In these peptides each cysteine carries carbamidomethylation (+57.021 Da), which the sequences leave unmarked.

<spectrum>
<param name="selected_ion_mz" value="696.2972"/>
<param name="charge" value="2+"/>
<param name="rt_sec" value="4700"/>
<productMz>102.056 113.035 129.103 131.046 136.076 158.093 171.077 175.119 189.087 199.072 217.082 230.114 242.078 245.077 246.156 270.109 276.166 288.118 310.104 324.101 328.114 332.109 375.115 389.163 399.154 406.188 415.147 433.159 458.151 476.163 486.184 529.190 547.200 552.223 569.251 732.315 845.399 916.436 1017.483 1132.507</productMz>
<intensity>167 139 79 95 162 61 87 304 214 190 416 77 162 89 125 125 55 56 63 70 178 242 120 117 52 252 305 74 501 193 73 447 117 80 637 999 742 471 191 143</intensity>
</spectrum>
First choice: [Carbamyl]-SEDTALYYCAR
Estimated confidence: toss-up
Not ruled out: [Carbamyl]-SEDTAIYYCAR (toss-up)
The sequence fits with Ile and with Leu.
Observed mass: 1390.580 Da
Peaks accounted for (first sequence):
- y5+, 732.315
- y6+, 845.399
- y4+, 569.251
- b4-H2O+, 458.151
- y7+, 916.436
- b5-H2O+, 529.190
- int. DT, 217.082
- y1+, 175.119
- y3+, 406.188
- int. DT-CO, 189.087
- b4+, 476.163
- y8+, 1017.483
- int. DT-H2O, 199.072
- Imm-E, 102.056
- b2-H2O+, 242.078
- Imm-Y, 136.076
- y9+, 1132.507
- int. DTA-H2O, 270.109
- y2+, 246.156
- b3+, 375.115
- y3-NH3+, 389.163
- b5+, 547.200
- b1+, 131.046
- int. ED, 245.077
- y4-NH3+, 552.223
- int. YC, 324.101
- y1-NH3+, 158.093
- int. DTA, 288.118

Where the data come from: For digestion, trypsin was used. The spectra come from Q Exactive HF, and fragmentation was by HCD.